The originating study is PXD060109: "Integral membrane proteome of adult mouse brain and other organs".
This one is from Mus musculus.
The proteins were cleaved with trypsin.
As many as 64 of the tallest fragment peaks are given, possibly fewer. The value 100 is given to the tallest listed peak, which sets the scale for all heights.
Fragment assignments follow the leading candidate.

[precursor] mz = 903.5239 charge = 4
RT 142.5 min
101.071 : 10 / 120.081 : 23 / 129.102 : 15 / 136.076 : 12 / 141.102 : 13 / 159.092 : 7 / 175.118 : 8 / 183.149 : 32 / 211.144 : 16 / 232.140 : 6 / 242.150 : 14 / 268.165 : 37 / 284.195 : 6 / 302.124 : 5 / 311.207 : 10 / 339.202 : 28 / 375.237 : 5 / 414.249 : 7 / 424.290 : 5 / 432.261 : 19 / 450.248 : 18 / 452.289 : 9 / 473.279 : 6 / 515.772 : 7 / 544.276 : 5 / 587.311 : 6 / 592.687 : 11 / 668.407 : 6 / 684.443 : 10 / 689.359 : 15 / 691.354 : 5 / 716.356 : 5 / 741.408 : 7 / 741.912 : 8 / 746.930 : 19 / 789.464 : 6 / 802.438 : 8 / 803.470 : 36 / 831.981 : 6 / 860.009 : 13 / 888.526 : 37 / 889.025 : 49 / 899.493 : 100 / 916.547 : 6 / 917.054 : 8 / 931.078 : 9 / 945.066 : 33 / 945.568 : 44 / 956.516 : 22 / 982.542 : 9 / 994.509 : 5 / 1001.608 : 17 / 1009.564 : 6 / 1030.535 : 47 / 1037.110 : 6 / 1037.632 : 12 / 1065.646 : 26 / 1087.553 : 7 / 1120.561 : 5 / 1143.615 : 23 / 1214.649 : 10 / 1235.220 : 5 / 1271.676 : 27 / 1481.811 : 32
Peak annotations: 175.118 = y1; 232.140 = y2; 473.279 = y4; 689.359 = y6; 802.438 = y7; 899.493 = y8; 450.248 = y8²⁺; 1030.535 = y9; 515.772 = y9²⁺; 1143.615 = y10; 1214.649 = y11; 1271.676 = y12; 1481.811 = y14; 741.408 = y14²⁺; 432.261 = b3; 982.542 = b8; 746.930 = b13²⁺; 803.470 = b14²⁺; 860.009 = b15²⁺; 888.526 = b16²⁺; 592.687 = b16³⁺; 945.066 = b17²⁺; 1001.608 = b18²⁺; 1065.646 = b19²⁺; 268.165 = b2-NH3; 414.249 = b3-H2O; 183.149 = int(PL-CO); 211.144 = int(PL); 242.150 = int(IQ); 284.195 = int(IIG); 339.202 = int(IQP); 452.289 = int(LIQP); 101.071 = immonium Q; 120.081 = immonium F; 741.912 = y14²⁺ 13C; 889.025 = b16²⁺ 13C; 945.568 = b17²⁺ 13C
Proposed sequence: K(+57.02)VFPPNLEKPTLAIIGLIQPLGAIMPISELQGR
Confidence: 0.15
Next best: KVFPPNLE(+57.02)KPTLAIIGLIQPLGAIMPISELQGR - 0.10; (+57.02)-KVFPPNLEKPTLAIIGLIQPLGAIMPISELQGR - 0.05
The peaks do not settle the modification site.
Precursor neutral mass: 3610.066 Da